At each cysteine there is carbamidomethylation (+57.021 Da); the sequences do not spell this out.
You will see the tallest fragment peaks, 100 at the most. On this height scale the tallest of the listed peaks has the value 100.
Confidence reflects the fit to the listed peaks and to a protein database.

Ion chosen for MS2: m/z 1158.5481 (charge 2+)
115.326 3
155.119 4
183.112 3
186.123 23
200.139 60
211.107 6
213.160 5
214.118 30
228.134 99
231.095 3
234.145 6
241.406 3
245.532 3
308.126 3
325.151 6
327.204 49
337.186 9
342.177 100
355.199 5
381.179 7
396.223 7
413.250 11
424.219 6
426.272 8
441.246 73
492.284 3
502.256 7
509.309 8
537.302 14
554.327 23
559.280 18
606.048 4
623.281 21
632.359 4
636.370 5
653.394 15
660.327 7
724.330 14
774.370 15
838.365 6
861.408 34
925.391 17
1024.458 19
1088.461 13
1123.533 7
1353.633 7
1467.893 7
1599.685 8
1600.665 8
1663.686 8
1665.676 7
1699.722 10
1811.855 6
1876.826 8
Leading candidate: NINVLVMDTEVYSNTGGQM[Oxidation]SK
Confidence: 99%
Modifications: oxidation on M19; Precursor error: +1.9 ppm; Source protein: Pyruvate ferredoxin/flavodoxin oxidoreductase (TPE_0803, S6A867); Position in protein: 992-1012; Measured neutral mass: 2315.082 Da; Order not fixed by the main ion series: N1-I2, M7-V11, G16-Q18, S20-K21
Labelled peaks: 234.145 y2 +SK, 381.179 y3 +M[Oxidation], 623.281 y6 +GGQ, 724.330 y7 +T, 838.365 y8 +N, 925.391 y9 +S, 1088.461 y10 +Y, 1663.686 y15, 228.134 b2 +NI, 342.177 b3 +N, 441.246 b4 +V, 554.327 b5 +L, 653.394 b6 +V, 559.280 y6-CH4SO, 660.327 y7-CH4SO, 774.370 y8-CH4SO, 861.408 y9-CH4SO, 1123.533 y11-CH4SO, 1599.685 y15-CH4SO, 211.107 b2-NH3, 325.151 b3-NH3, 424.219 b4-NH3, 537.302 b5-NH3, 636.370 b6-NH3, 200.139 a2, 413.250 a4, 186.123 int. NV-CO, 213.160 int. VL, 214.118 int. NV, 231.095 int. TE, 327.204 int. INV, 426.272 int. NVLV

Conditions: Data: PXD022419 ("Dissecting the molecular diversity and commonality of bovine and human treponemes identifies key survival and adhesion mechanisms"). Experimental condition: organism: Treponema pedis; material: cell pellet. Peptides were produced with trypsin as the protease. Measured on Q Exactive.